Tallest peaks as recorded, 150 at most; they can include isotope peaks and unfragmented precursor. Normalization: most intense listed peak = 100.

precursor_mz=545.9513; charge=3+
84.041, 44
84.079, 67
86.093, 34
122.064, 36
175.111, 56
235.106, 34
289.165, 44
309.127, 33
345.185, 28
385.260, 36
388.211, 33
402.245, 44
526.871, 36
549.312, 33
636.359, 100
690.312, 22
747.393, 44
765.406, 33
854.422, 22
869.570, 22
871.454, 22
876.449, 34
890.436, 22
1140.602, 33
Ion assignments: 289.17 (y2); 402.25 (y3); 549.31 (y4); 636.36 (y5); 388.21 (b4); 871.45 (b8); 747.39 (y6-18); 854.42 (b8-17); 84.08 (imm K-17)
ID: TKGTIQNQESFLNR
How sure: 0.90
Not ruled out: none close
Calculated mass: 1634.8376 Da
Precursor error: -3.4 ppm
Bond coverage: 6 of 13
Neutral mass: 1634.832 Da

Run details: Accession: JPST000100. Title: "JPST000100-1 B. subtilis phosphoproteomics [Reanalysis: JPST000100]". Species of origin: Bacillus subtilis. Sample conditions: extract: phosphopeptide enrichment. The proteins had been digested by trypsin. Note that the instrument was TripleTOF 5600.